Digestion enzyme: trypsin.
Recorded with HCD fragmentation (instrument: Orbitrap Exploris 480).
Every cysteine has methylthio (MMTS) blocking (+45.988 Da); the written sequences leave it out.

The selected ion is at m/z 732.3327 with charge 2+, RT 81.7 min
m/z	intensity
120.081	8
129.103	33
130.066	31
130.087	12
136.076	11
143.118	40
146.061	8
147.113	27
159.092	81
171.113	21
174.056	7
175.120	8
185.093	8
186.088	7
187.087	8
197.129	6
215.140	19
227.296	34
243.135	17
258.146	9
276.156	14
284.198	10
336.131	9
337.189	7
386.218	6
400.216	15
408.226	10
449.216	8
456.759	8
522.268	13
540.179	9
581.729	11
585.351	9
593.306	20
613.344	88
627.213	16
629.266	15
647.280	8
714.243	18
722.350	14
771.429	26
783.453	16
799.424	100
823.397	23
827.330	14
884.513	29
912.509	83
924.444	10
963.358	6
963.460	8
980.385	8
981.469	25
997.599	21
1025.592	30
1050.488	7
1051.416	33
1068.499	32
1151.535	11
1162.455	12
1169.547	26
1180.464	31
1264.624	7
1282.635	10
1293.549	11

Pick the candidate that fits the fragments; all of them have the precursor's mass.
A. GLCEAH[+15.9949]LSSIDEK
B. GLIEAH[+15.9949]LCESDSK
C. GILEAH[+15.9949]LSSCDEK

The answer is C.

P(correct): 90%
Fragment matches: y1-H2O+ = 129.103, y1-NH3+ = 130.087, a2+ = 143.118, y1+ = 147.113, b2+ = 171.113, y2-H2O+ = 258.146, y2+ = 276.156, b3+ = 284.198, y4+ = 540.179, y10-H2O++ = 581.729, y5+ = 627.213, y11++ = 647.280, y6+ = 714.243, y7+ = 827.330, y8-NH3+ = 963.358, y8+ = 980.385, y9+ = 1051.416, y10-H2O+ = 1162.455, y10+ = 1180.464, y11+ = 1293.549